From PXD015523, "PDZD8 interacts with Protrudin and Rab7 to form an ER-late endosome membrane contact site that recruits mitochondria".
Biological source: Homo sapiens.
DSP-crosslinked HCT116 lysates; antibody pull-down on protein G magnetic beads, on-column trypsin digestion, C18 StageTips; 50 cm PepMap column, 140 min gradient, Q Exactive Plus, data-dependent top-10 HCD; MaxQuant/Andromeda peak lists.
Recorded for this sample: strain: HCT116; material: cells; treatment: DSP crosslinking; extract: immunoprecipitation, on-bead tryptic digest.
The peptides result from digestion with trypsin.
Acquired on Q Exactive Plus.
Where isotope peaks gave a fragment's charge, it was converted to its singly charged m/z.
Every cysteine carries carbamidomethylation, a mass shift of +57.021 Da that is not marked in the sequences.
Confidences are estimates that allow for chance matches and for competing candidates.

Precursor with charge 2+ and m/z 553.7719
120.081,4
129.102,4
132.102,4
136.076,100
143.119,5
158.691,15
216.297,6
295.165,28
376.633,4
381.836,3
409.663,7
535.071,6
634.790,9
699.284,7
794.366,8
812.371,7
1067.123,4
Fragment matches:
132.102: y_1
295.165: y_2
699.284: b_7
812.371: b_8
794.366: b_8-H2O
136.076: immonium Y
Top candidate: QEGTPEGLYL
Conf.: 90%
Other contenders: none found
Modified residues: none
Molecular formula: C49H75N11O18
Share of listed intensity explained: 70%
Bond coverage: 3 of 9
Organism: Homo sapiens
Order not fixed by the main ion series: Q1-G7